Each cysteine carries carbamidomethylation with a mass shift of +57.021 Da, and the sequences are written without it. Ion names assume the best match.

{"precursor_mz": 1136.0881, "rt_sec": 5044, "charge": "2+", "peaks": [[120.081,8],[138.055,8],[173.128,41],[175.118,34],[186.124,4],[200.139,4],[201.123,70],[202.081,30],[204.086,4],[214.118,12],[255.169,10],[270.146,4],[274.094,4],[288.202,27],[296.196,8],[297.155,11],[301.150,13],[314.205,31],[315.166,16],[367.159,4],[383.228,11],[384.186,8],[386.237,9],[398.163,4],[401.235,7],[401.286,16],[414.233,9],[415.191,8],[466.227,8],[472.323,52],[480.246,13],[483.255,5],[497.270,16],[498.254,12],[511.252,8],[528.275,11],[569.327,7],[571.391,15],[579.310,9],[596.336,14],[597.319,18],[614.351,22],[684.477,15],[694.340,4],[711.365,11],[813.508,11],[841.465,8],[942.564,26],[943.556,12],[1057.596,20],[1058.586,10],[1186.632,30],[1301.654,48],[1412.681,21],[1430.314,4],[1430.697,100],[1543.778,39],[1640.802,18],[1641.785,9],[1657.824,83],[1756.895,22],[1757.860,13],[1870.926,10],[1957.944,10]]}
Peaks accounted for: {"a2": 173.128, "y1": 175.118, "int NV-CO": 186.124, "b2": 201.123, "int SN": 202.081, "int NV": 214.118, "y2": 288.202, "b3-H2O": 296.196, "int LSN-H2O": 297.155, "int SNV": 301.150, "b3": 314.205, "int LSN": 315.166, "b4-H2O": 383.228, "b4": 401.235, "y3": 401.286, "int LSNV": 414.233, "int SNVN": 415.191, "y4": 472.323, "b5-H2O": 497.270, "b5-NH3": 498.254, "y5": 571.391, "b6-H2O": 596.336, "b6-NH3": 597.319, "b6": 614.351, "y6": 684.477, "b7-NH3": 711.365, "y7": 813.508, "b8": 841.465, "y8": 942.564, "y9": 1057.596, "y10": 1186.632, "y11": 1301.654, "y12-H2O": 1412.681, "y12": 1430.697, "y13": 1543.778, "y14-NH3": 1640.802, "y14": 1657.824, "y15": 1756.895, "y17": 1957.944}
Possible sequences:
* SLLSNVNIEDEDEELVAIIR, very high
Elemental formula: C97H163N25O37 | Cleavages seen: 18 of 19 | From protein: Calmodulin-regulated spectrin-associated protein 1 (Camsap1, A2AHC3) | Position in protein: 527-546 | Organism: Mus musculus | Neutral mass: 2270.162 Da

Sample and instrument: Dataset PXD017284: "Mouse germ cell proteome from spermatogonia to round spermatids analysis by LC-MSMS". The sample was obtained from Mus musculus. Experimental condition: material: male germ cells; fraction: fraction 1. The digest was prepared with trypsin. Instrument = Q Exactive HF; fragmentation = HCD.